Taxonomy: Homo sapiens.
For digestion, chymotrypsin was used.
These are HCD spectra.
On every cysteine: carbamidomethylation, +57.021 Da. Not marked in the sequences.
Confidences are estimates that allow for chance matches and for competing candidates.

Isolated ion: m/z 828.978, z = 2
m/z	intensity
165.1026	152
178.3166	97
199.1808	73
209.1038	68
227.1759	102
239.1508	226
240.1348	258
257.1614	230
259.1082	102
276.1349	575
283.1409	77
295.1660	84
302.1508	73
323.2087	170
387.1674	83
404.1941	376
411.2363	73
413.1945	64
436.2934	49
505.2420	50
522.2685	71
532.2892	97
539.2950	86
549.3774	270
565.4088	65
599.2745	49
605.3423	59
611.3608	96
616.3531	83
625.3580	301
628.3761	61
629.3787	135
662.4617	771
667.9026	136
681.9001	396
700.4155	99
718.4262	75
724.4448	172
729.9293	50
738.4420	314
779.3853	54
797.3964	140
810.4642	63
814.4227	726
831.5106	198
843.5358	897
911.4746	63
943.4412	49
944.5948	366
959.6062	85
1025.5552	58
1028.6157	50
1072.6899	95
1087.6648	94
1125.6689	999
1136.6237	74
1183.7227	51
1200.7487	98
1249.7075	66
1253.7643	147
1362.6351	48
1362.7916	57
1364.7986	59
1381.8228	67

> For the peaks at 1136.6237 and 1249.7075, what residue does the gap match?
They sit 113.0838 apart, and that matches leucine or isoleucine (L/I) (residue mass 113.0841).

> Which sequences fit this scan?
FQQKPGQPPKLLIY
Certainty: 0.99

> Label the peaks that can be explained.
* 1125.67 = y10
* 843.54 = y7
* 662.46 = int. PPKLLI
* 814.42 = b7
* 276.13 = b2
* 681.90 = b12++
* 404.19 = b3
* 738.44 = b13++
* 625.36 = b11++
* 549.38 = int. PPKLL
* 257.16 = int. QK
* 323.21 = int. PPK
* 1253.76 = y11
* 797.40 = b7-NH3
* 259.11 = b2-NH3
* 227.18 = int. LL
* 532.29 = b4
* 295.17 = y2
* 387.17 = b3-NH3
* 616.35 = b11-H2O++
* 283.14 = int. PGQ
* 1136.62 = b10
* 199.18 = int. LL-CO
* 411.24 = int. QKPG
* 1381.82 = y12
* 1249.71 = b11
* 565.41 = int. PKLLI
* 911.47 = b8
* 1364.80 = y12-NH3
* 605.34 = int. PGQPPK
* 1362.79 = b12
* 729.93 = b13-NH3++
* 1028.62 = y9
* 436.29 = int. PPKL